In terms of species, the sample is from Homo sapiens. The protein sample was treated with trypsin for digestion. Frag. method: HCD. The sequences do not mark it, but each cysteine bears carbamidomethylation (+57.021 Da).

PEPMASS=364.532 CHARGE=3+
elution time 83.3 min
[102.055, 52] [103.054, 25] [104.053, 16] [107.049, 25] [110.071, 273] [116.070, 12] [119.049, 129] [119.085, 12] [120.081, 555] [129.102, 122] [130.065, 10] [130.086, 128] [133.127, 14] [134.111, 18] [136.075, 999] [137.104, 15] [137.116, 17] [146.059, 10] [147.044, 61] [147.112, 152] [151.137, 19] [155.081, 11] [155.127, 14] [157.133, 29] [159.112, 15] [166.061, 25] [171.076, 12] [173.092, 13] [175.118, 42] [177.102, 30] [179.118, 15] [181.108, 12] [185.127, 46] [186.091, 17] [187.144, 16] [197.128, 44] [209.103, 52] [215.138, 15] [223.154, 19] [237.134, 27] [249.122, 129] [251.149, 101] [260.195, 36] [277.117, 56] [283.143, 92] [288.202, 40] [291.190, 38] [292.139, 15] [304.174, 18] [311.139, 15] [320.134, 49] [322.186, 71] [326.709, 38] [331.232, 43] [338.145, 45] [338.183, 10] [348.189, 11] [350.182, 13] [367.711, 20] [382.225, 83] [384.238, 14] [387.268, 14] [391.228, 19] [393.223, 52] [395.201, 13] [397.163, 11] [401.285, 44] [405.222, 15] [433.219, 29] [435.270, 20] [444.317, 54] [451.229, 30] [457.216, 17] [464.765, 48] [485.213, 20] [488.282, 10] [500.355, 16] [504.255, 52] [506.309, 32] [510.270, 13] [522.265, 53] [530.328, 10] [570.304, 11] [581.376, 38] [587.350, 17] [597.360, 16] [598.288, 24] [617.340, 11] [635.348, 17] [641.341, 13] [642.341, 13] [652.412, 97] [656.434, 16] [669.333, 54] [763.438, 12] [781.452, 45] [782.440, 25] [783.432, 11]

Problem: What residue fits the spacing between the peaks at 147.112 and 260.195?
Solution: The match is leucine or isoleucine (L/I): gap 113.083, residue mass 113.084.

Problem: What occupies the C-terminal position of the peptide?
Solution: Lysine, written K.

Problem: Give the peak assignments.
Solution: 147.112: y1 +K, 260.195: y2 +I, 331.232: y3 +A, 444.317: y4 +L, 581.376: y5 +H, 291.190: y5^2, 652.412: y6 +A, 326.709: y6^2, 781.452: y7 +E, 391.228: y7^2, 464.765: y8^2 +F, 311.139: b2 +YF, 129.102: y1-H2O, 130.086: y1-NH3, 763.438: y7-H2O, 382.225: y7-H2O^2, 283.143: a2, 157.133: int(LA-CO), 181.108: int(AH-CO), 185.127: int(LA), 209.103: int(AH), 223.154: int(HL-CO), 249.122: int(FE-CO), 251.149: int(HL), 277.117: int(FE), 320.134: int(EAH-H2O), 322.186: int(AHL), 338.145: int(EAH), 393.223: int(AHLA), 435.270: int(HLAI), 451.229: int(EAHL), 485.213: int(FEAH), 102.055: E immonium, 110.071: H immonium, 120.081: F immonium, 136.075: Y immonium

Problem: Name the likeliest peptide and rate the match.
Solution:
1. YFEAHLAIK [99%]

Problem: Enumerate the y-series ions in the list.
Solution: y1, y2, y3, y4, y5, y6, y7 and y8.

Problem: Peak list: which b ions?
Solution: b2.

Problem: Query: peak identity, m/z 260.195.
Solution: The peak at m/z 260.195 belongs to y2, i.e. the last 2 residues (IK), charge 1+.

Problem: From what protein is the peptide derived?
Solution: DDB1- and CUL4-associated factor 1 (DCAF1, Q9Y4B6), residues 527 to 535.